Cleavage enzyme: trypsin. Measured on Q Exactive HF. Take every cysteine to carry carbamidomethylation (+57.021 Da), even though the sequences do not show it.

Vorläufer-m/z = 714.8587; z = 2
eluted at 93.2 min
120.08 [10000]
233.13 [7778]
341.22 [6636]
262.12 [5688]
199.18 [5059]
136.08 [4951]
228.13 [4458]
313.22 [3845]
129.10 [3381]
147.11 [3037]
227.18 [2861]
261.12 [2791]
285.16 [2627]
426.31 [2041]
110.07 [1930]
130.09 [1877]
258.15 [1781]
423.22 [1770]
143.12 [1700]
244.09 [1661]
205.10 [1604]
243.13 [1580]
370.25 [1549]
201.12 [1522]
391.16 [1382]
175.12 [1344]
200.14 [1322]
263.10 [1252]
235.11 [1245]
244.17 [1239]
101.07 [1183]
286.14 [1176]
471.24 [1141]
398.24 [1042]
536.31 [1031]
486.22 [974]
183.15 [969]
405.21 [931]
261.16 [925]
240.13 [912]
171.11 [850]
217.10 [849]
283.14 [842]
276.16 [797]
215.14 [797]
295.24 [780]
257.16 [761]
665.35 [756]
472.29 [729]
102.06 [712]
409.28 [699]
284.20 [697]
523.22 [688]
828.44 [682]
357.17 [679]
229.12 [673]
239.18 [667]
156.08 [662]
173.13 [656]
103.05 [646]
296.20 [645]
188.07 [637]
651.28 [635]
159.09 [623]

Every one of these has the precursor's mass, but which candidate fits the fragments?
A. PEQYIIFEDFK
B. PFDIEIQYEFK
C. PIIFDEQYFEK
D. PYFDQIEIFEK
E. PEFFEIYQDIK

Pick D, PYFDQIEIFEK.

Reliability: 0.99
Peak identities: 101.07 [immonium Q], 102.06 [immonium E], 120.08 [immonium F], 129.10 [y1-H2O], 130.09 [y1-NH3], 136.08 [immonium Y], 147.11 [y1], 233.13 [a2], 258.15 [y2-H2O], 261.12 [b2], 276.16 [y2], 357.17 [int. DQI], 391.16 [int. FDQ], 405.21 [y3-H2O], 423.22 [y3], 486.22 [int. DQIE], 523.22 [b4], 536.31 [y4], 651.28 [b5], 665.35 [y5]